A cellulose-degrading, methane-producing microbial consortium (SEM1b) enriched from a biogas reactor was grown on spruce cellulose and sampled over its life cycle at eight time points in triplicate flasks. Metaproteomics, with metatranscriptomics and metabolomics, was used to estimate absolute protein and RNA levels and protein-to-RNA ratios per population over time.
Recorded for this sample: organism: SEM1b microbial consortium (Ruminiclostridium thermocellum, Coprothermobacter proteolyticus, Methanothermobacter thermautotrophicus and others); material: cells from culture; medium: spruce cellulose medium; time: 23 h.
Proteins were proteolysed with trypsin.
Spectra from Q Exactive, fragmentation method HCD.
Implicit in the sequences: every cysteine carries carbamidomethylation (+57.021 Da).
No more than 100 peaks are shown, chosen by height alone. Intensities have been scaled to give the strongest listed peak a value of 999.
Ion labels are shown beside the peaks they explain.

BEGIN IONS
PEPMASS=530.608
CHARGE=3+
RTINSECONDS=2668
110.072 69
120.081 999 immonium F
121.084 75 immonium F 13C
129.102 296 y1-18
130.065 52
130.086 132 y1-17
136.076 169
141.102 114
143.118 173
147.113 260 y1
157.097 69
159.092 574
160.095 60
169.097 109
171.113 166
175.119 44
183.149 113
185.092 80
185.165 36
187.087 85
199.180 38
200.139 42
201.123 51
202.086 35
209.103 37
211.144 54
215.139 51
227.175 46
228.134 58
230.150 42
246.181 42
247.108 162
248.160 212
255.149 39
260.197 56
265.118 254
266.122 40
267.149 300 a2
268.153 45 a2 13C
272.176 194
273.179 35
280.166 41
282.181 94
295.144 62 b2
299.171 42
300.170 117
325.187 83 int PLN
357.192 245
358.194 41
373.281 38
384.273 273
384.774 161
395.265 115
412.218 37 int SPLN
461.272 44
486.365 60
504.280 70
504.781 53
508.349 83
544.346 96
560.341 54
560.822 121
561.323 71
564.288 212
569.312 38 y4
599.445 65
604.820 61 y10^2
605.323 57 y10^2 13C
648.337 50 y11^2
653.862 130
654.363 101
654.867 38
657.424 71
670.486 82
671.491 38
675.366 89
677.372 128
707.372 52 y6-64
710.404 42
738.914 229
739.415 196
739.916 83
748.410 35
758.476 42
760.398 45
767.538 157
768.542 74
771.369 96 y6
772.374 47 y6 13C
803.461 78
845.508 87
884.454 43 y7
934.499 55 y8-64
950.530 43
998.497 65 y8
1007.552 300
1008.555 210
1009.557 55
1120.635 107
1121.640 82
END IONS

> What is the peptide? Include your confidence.
1. FFSPLNLSDFM(+15.99)KK: secure, 99%

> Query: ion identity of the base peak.
m/z 120.081 represents immonium F, namely the immonium ion of phenylalanine.

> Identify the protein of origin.
Histidinol dehydrogenase (hisD, A3DJF1, Acetivibrio thermocellus), residues 379 to 391.